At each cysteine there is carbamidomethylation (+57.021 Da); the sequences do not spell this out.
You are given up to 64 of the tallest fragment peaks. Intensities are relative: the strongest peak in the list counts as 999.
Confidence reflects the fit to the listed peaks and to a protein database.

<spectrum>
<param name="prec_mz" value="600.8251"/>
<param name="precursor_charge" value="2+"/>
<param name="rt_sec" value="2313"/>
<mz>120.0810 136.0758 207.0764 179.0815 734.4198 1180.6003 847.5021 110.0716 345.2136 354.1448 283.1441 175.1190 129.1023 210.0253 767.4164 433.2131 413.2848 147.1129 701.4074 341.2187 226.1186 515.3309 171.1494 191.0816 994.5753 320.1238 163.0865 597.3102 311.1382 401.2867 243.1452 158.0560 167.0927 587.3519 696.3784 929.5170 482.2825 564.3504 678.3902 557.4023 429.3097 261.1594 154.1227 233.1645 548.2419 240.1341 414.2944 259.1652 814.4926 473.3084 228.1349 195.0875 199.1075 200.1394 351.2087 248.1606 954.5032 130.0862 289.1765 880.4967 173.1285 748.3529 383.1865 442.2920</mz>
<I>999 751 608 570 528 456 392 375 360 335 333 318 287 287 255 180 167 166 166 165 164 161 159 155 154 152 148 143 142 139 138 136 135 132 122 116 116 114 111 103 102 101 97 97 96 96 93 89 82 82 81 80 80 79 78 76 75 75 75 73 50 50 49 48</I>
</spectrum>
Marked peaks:
imm F: 120.0810
y1-H2O: 129.1023
y1-NH3: 130.0862
imm Y: 136.0758
y1: 147.1129
a1: 179.0815
internal PT: 199.1075
b1: 207.0764
internal FL-CO: 233.1645
internal NK: 243.1452
y2: 248.1606
internal FL: 261.1594
y3: 345.2136
b2: 354.1448
y4: 473.3084
y5: 587.3519
y6: 734.4198
y7: 847.5021
y8: 994.5753
Candidates: {"(carb)-YFLFNKPTK": "85%"}
Mods: carbamylation on the N-terminus
Elemental formula: C59H85N13O14
Theoretical neutral mass: 1199.6339 Da
Bond coverage: 8 of 8
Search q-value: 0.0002
Measured neutral mass: 1199.636 Da

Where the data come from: organism=Mus musculus. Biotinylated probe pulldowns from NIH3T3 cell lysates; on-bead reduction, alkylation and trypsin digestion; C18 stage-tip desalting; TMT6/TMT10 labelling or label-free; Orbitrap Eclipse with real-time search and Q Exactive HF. Recorded for this sample: strain: NIH3T3; material: cell lysate; extract: biotinylated 20(S)-hydroxycholesterol probe pulldown. The peptides result from digestion with trypsin. Fragmented by HCD.